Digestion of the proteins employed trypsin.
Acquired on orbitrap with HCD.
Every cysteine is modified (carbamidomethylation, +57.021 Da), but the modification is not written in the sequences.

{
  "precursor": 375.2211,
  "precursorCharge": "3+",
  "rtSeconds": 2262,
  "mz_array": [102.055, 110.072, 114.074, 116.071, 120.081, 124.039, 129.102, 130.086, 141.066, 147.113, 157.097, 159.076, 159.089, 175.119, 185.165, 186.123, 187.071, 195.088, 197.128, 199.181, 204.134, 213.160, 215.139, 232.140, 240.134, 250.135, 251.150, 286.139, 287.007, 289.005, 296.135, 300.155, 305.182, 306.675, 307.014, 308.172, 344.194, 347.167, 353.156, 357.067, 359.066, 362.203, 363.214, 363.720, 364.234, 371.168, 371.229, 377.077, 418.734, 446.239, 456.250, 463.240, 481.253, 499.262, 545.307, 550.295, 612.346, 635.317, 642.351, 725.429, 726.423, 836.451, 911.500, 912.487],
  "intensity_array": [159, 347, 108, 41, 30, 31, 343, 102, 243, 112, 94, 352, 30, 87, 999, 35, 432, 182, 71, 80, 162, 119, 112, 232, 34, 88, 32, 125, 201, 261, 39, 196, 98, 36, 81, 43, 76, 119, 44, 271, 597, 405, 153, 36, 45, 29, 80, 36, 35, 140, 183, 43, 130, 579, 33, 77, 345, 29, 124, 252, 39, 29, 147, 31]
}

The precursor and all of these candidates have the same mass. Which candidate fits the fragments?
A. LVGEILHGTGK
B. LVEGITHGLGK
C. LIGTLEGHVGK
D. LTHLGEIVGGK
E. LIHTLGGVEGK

A; LVGEILHGTGK. Matching b and y ions: 12 for A, 9 for B, 2 for C, 3 for D and 3 for E.

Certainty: confident
Fragment assignments: a2 = 185.165; y5 = 499.262; internal GE = 187.071; y4 = 362.203; internal GT = 159.076; H immonium = 110.072; y6 = 612.346; y1-H2O = 129.102; y7 = 725.429; internal GT-H2O = 141.066; internal GEI = 300.155; y9²⁺ = 456.250; internal HG = 195.088; y2 = 204.134; E immonium = 102.055; y9 = 911.500; y5-H2O = 481.253; internal VGE = 286.139; b2 = 213.160; y1 = 147.113; y1-NH3 = 130.086; y3 = 305.182; internal VG = 157.097; y5²⁺ = 250.135; y4-H2O = 344.194; internal ILH = 364.234; internal HGTG = 353.156; internal LHG = 308.172; internal HGT = 296.135; y6²⁺ = 306.675; y2-H2O = 186.123; y8-H2O²⁺ = 418.734; internal LH = 251.150